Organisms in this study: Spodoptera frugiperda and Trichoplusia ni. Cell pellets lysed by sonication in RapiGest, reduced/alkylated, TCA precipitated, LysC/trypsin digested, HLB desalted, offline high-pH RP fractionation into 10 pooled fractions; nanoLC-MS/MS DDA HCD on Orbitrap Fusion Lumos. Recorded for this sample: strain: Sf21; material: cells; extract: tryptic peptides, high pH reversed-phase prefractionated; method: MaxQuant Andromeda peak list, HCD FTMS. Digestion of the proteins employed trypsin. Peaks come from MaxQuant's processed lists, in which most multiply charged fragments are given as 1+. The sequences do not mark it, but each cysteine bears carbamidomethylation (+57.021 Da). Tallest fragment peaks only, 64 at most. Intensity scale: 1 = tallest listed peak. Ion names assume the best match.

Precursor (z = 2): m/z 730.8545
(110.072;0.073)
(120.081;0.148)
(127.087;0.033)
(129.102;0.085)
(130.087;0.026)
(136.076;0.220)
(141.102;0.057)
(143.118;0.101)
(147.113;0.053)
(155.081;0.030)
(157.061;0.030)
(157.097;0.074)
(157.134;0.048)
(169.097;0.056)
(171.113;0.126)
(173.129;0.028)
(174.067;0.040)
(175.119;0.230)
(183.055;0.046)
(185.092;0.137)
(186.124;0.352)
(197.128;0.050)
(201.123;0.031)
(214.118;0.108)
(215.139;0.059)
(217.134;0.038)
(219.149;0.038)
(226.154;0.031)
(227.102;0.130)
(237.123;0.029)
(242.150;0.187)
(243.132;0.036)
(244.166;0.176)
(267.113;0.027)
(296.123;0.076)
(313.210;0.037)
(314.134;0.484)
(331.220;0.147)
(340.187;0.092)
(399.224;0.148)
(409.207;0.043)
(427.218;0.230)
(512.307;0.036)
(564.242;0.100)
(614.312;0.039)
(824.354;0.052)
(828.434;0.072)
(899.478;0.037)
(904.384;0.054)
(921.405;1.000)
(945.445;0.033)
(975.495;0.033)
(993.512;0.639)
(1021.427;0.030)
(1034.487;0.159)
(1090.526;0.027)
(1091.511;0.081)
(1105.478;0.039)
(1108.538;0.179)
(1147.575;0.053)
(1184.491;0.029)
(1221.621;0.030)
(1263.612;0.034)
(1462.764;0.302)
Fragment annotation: 175.119: y1 | 824.354: y7 | 921.405: y8 | 1034.487: y9 | 1147.575: y10 | 185.092: b2 | 314.134: b3 | 427.218: b4 | 564.242: y4-NH3 | 904.384: y8-NH3 | 296.123: b3-H2O | 409.207: b4-H2O | 157.097: a2 | 399.224: a4 | 340.187: int. PEI
Putative peptide: SPEIIPGGEW[Dioxidation]TSR, probable
Elemental formula: C63H97N17O23; Theoretical neutral mass: 1459.6943 Da; Mass error: +0.1 ppm; Bond coverage: 6 of 12; Observed mass: 1459.694 Da; Residues whose order the peaks leave open: S1-P2, G7-S12